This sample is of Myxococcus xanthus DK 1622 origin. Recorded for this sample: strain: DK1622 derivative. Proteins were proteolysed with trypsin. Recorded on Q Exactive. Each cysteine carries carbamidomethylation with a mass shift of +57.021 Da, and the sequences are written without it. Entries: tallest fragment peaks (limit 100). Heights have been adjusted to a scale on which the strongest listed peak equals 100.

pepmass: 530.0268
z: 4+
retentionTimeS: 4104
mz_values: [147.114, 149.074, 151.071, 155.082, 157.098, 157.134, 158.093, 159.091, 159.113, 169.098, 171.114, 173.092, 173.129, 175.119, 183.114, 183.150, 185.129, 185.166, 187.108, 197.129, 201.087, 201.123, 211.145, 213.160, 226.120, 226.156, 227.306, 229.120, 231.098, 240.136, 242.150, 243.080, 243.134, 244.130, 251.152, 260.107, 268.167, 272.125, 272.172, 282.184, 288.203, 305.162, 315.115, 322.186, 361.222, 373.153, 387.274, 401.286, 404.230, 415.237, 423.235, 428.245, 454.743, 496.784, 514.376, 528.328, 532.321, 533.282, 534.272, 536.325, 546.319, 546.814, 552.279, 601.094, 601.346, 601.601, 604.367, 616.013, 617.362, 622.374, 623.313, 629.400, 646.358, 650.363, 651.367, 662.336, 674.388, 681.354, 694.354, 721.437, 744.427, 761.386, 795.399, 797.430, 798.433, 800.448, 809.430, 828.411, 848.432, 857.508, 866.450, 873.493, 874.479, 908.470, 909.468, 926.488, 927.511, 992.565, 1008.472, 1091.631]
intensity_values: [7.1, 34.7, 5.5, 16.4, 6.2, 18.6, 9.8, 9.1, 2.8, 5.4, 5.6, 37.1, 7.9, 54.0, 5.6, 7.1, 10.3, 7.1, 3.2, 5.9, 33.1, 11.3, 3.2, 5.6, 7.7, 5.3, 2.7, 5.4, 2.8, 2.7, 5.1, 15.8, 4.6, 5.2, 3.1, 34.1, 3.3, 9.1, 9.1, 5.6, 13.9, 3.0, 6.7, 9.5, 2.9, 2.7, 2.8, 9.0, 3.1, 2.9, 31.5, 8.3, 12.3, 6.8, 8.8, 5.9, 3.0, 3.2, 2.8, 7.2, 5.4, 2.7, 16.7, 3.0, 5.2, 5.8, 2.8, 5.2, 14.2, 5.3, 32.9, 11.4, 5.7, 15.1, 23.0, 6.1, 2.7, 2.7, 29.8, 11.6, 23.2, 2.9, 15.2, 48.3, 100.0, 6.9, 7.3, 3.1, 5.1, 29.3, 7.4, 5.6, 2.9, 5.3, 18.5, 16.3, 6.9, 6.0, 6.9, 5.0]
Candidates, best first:
1) KHGVLSVVDGVCATAAETFR	near certain, 99%
Formula: C91H149N27O29S
Calculated mass: 2116.0735 Da
Share of listed intensity explained: 27%
Protein match: Aminotransferase, class V (MXAN_0256, Q1DFN6)
Residues: 155-174
Taxon: Myxococcus xanthus
Neutral mass: 2116.078 Da
Identified fragments:
| m/z | ion |
|---|---|
| 175.119 | y(1) |
| 322.186 | y(2) |
| 423.235 | y(3) |
| 552.279 | y(4) |
| 623.313 | y(5) |
| 694.354 | y(6) |
| 795.399 | y(7) |
| 866.450 | y(8) |
| 848.432 | y(16)²⁺ |
| 268.167 | b(5)²⁺ |
| 622.374 | b(6) |
| 721.437 | b(7) |
| 361.222 | b(7)²⁺ |
| 992.565 | b(10) |
| 496.784 | b(10)²⁺ |
| 1091.631 | b(11) |
| 546.319 | b(11)²⁺ |
| 158.093 | y(1)-NH3 |
| 305.162 | y(2)-NH3 |
| 534.272 | y(4)-H2O |
| 1008.472 | y(9)-H2O |
| 604.367 | b(6)-H2O |
| 226.120 | int. ATA-H2O |
| 244.130 | int. ATA |
| 272.125 | int. VDG |
Probably co-isolated: AELDDILLR/2 at m/z 529.30, with b(2) 201.087, y(2) 288.203, y(3) 401.286, y(4) 514.376, y(5) 629.400, y(6) 744.427, y(7) 857.508